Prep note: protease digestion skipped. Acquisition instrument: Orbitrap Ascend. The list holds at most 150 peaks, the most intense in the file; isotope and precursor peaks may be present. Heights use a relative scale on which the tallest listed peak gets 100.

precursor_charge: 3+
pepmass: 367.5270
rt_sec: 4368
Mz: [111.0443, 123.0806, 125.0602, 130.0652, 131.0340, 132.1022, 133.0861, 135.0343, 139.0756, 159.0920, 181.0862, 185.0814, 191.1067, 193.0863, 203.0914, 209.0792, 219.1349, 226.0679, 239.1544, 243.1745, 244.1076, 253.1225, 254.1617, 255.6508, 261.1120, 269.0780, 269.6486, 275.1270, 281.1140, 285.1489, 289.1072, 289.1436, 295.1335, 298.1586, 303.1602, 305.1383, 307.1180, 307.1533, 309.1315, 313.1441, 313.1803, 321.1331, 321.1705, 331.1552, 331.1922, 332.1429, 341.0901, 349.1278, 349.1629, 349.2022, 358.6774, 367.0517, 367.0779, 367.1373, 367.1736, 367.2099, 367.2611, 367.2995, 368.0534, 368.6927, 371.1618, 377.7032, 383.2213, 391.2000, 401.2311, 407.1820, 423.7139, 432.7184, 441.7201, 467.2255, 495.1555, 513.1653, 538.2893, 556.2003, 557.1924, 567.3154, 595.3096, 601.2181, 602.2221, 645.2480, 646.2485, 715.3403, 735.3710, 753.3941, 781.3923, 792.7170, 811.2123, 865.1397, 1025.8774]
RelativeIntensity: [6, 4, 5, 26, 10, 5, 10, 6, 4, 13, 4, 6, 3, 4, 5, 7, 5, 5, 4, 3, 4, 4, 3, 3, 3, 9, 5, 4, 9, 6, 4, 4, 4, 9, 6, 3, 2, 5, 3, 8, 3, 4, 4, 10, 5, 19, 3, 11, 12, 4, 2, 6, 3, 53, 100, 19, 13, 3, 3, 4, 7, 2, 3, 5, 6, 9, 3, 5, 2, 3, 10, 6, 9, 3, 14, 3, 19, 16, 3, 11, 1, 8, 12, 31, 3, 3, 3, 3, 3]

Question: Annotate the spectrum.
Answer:
ion	m/z
y1	132.1022
W immonium	159.0920
y2	219.1349
b2	254.1617
b4^2	269.6486
b5^2	298.1586
b3-H2O	383.2213
b6^2	391.2000
b3	401.2311
b7-H2O^2	432.7184
b7^2	441.7201
b4	538.2893
a5	567.3154
b5	595.3096
a6	753.3941
b6	781.3923

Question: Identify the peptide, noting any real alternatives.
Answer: RPFHGWTSL
Confidence: 0.99

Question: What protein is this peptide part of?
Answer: Mannosyl-oligosaccharide glucosidase (MOGS, Q13724), residues 820 to 828.

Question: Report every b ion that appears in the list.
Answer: b2, b3, b4, b5, b6 and b7.

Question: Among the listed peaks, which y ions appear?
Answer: y1 and y2.

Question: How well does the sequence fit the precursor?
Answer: The calculated m/z equals 367.5260; accordingly, the error equals +2.6 ppm.